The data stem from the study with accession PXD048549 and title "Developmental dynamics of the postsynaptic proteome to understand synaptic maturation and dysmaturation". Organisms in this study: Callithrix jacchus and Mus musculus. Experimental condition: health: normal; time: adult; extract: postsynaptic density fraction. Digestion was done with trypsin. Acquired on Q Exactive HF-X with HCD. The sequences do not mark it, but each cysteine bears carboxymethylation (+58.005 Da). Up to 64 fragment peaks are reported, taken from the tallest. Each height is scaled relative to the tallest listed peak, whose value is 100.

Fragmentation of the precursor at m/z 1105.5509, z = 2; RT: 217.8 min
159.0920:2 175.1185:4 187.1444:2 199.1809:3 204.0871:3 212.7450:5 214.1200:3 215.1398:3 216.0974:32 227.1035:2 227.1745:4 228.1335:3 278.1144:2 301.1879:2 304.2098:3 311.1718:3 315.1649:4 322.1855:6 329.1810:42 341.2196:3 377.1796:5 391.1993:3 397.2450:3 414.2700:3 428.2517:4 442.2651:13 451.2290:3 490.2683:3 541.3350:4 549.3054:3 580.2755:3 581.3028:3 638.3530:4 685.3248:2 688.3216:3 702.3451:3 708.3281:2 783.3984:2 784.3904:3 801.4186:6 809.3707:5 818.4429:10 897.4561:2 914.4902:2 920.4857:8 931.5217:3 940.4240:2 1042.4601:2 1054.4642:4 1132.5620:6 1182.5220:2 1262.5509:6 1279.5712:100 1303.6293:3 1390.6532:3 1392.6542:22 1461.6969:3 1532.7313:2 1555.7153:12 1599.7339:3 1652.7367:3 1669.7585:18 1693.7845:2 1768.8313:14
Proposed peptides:
- TNLIVNYLPQNMTQEEFR (confidence 0.99)
Chemical formula: C97H152N26O31S; Calculated mass: 2209.0838 Da; Precursor mass error: +1.6 ppm; Backbone bonds with an ion: 16 of 17; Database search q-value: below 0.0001
Identified fragments:
  1279.57 y10
  329.18 b3
  216.10 b2
  1392.65 y11
  1669.76 y13
  1768.83 y14
  442.27 b4
  1555.72 y12
  818.44 b7
  322.19 y2
  801.42 b7-NH3
  1262.55 y10-NH3
  809.37 y6
  377.18 int VNY
  541.34 b5
  638.35 b6-NH3
  175.12 y1
  227.17 int LI
  1054.46 y8
  451.23 y3
  341.22 int NLI
  228.13 int NL
  414.27 a4
  490.27 int IVNY
  580.28 y4
  199.18 int LI-CO
  214.12 int VN
  931.52 b8
  1652.74 y13-NH3
  311.17 b3-H2O
  391.20 int NYL
  688.32 y11-NH3++
  914.49 b8-NH3
  940.42 y7
  708.33 y5
  301.19 a3
  1182.52 y9
  278.11 int NY